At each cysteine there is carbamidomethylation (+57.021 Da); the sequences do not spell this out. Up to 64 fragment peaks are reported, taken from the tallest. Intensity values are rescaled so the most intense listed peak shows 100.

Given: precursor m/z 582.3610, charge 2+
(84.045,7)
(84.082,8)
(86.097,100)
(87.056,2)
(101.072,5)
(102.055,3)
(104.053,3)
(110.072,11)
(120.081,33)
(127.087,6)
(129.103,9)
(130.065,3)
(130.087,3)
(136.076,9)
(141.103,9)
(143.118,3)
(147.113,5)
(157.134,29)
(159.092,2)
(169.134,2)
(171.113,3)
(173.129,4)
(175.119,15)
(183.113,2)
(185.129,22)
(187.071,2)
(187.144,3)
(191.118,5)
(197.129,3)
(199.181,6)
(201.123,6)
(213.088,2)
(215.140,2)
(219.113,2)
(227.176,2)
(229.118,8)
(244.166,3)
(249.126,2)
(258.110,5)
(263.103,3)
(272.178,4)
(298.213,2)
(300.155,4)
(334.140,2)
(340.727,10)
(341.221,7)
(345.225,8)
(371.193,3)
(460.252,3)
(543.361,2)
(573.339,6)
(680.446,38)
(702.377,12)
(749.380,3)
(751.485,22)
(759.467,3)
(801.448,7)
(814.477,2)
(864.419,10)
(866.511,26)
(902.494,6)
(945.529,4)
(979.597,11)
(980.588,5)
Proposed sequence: AIIDAPPVLVR
Posterior probability: 0.99
Competing matches: n/a
Modifications: none; Calculated monoisotopic mass: 1162.7074 Da; Measured neutral mass: 1162.707 Da
Assigned peaks:
86.097: imm L/I
680.446: y6
157.134: a2
866.511: y8
751.485: y7
185.129: b2
175.119: y1
979.597: y9
340.727: y6²⁺
229.118: int. ID
201.123: int. ID-CO
199.181: int. II-CO
300.155: int. IDA
197.129: int. PV
187.071: int. DA
169.134: int. PV-CO
227.176: int. II
298.213: b3

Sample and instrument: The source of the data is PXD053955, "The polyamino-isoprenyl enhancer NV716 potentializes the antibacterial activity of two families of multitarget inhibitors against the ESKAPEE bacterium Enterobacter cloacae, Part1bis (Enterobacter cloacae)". The sample material stems from Enterobacter cloacae. Experimental condition: strain: ATCC 23355; material: cell lysate; extract: streptavidin enrichment of click-labelled proteins. Digestion enzyme: trypsin. For these measurements the instrument was Q Exactive Plus. Peaks come from MaxQuant's processed lists, in which most multiply charged fragments are given as 1+.